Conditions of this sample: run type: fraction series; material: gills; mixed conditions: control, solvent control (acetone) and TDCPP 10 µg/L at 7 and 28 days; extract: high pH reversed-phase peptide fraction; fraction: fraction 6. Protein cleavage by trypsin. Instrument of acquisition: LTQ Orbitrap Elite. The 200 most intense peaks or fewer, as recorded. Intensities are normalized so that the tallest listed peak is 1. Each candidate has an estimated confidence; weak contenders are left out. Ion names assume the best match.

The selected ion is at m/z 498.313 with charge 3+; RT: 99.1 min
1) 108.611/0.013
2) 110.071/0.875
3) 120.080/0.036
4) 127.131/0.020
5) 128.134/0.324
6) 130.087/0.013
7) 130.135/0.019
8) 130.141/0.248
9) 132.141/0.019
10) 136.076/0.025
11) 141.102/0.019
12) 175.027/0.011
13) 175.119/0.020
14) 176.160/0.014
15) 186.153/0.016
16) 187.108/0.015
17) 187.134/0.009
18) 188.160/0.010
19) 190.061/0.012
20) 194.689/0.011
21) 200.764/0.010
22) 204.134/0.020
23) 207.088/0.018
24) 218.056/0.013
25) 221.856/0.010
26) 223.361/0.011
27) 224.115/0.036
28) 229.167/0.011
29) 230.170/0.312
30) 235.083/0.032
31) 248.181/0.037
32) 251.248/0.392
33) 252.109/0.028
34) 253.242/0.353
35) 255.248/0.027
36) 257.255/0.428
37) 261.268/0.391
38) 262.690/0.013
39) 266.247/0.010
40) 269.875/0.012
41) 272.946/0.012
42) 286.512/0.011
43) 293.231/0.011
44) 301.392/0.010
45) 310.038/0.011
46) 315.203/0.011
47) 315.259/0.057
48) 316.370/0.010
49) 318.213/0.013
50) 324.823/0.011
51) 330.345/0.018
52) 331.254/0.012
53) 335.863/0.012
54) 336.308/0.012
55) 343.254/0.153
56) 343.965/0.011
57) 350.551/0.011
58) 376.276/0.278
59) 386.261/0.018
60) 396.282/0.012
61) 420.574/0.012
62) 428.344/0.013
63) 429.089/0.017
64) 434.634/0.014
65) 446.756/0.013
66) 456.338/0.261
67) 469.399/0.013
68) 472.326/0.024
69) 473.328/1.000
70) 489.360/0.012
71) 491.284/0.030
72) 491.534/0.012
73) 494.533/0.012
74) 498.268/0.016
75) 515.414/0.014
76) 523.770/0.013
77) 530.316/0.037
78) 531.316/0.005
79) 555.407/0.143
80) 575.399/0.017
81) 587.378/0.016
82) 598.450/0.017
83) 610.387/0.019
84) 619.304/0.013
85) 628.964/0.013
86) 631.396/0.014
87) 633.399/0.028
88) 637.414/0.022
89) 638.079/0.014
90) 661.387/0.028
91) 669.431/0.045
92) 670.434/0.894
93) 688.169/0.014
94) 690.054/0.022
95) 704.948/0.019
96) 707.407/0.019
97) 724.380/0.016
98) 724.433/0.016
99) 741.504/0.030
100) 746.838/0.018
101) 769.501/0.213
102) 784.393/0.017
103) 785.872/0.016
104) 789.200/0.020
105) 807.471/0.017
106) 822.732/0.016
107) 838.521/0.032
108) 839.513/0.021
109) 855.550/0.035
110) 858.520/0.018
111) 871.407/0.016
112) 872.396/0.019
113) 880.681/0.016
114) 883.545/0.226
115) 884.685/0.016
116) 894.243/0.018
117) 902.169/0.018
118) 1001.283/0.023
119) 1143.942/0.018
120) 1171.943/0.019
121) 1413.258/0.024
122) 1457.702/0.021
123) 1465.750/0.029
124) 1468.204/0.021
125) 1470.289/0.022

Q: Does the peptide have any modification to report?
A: Yes. Modification entry: a TMT 6/10/11-plex tag on the N-terminus and a TMT 6/10/11-plex tag on K9.

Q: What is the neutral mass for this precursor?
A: A neutral mass of 1491.917 Da follows from (m/z − 1.00728) × 3.

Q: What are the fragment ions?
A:
mz,ion
376.276,y1
473.328,y2
610.387,y3
724.433,y4
343.254,b1
456.338,b2
555.407,b3
670.434,b4
769.501,b5
883.545,b6
707.407,y4-NH3
315.259,a1
428.344,a2
741.504,a5
855.550,a6
224.115,int. NH-CO
252.109,int. NH
110.071,Imm-H
230.170,intact tag
127.131,reporter
128.134,reporter
130.135,reporter
130.141,reporter

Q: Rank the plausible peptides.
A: [TMT6plex]-LLVDVNHPK[TMT6plex]
Estimated probability: 99%

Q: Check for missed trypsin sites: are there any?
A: There are none.

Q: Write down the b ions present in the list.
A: b1, b2, b3, b4, b5 and b6.

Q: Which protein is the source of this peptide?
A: DNA-directed RNA polymerase subunit (MGAL_10B044022, A0A8B6E6U3), residues 113 to 121.